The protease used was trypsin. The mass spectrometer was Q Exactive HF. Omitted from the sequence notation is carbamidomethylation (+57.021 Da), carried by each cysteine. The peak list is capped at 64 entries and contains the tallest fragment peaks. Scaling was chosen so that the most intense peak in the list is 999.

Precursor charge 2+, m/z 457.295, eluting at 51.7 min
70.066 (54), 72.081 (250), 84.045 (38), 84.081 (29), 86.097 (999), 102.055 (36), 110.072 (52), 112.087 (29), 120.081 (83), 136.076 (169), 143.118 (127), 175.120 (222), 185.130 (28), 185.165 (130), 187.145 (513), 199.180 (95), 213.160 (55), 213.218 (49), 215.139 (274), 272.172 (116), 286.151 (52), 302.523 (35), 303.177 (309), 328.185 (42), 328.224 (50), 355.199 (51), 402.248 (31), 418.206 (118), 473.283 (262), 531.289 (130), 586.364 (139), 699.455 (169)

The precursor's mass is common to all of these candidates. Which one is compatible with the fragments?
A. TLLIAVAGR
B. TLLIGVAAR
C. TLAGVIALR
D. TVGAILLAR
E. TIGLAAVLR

Option A: TLLIAVAGR.

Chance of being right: 0.99
Peaks accounted for:
| m/z | ion |
|---|---|
| 175.120 | y1 |
| 303.177 | y3 |
| 402.248 | y4 |
| 473.283 | y5 |
| 586.364 | y6 |
| 699.455 | y7 |
| 215.139 | b2 |
| 328.224 | b3 |
| 286.151 | y3-17 |
| 187.145 | a2 |
| 185.130 | internal IA |
| 72.081 | immonium V |
| 86.097 | immonium L/I |
| 112.087 | immonium R-17 |